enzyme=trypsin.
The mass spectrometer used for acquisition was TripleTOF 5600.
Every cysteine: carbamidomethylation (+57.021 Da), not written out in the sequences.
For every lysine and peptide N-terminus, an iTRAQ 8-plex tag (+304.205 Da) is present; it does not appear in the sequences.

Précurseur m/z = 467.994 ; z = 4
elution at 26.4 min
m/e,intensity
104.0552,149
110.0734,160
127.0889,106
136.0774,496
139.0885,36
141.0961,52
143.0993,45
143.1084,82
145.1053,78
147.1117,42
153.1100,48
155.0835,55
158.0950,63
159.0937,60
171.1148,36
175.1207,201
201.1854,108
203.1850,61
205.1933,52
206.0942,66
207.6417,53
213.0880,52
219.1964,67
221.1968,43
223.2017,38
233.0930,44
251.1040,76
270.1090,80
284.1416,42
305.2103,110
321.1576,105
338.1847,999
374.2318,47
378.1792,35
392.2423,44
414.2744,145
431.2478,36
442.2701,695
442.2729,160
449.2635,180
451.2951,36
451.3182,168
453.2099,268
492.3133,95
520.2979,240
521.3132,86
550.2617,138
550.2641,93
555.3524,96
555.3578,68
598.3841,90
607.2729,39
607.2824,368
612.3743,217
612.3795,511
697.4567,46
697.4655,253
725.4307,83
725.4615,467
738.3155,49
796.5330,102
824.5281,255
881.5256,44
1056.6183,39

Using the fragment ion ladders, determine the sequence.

For precursor m/z 467.994 and charge 4+: neutral mass 1867.947 Da.

Stepping through the y ions from the C-terminus, beginning from water plus a proton (19.018):
y1 175.1207: +156.1029 = R
y2 338.1847: +163.0640 = Y
y3 453.2099: +115.0252 = D
y4 550.2617: +97.0518 = P
y5 607.2824: +57.0207 = G
y6 738.3155: +131.0331 = M
Subtracting the last y ion from MH+: 1130.64 = unidentified residues

The b ladder begins at 1.007 (a proton) and is read from the N-terminus:
b1 442.2729: +441.2656 = H with the terminal +304.21
b2 555.3578: +113.0849 = L/I
b3 612.3795: +57.0217 = G
b4 725.4615: +113.0820 = L/I
b5 824.5281: +99.0666 = V

b 824.5281 plus y 738.3155 differs from the neutral mass plus two protons by 307.12 = a gap (could be C(+57.02) + F, in either order)

From these steps alone: HLGLV<gap 307.12>MGPDYR. Mass does not tell L from I, so L stands for either.

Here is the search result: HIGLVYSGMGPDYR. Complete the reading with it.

YSG accounts for the 307.12 gap (calc. 307.117).
The whole peptide comes to 1867.956 Da, against 1867.947 measured.

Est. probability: 0.99
What each peak is: 175.1207 (y1 +R), 338.1847 (y2 +Y), 453.2099 (y3 +D), 550.2617 (y4 +P), 607.2824 (y5 +G), 738.3155 (y6 +M), 442.2729 (b1 +H), 555.3578 (b2 +I), 612.3795 (b3 +G), 725.4615 (b4 +L), 824.5281 (b5 +V), 158.0950 (y1-NH3), 321.1576 (y2-NH3), 1056.6183 (b7-H2O), 414.2744 (a1), 697.4655 (a4), 796.5330 (a5), 155.0835 (int(GP)), 171.1148 (int(IG)), 213.0880 (int(PD)), 233.0930 (int(YS-H2O)), 251.1040 (int(YS)), 270.1090 (int(GPD)), 104.0552 (Imm-M), 110.0734 (Imm-H), 136.0774 (Imm-Y), 305.2103 (intact tag)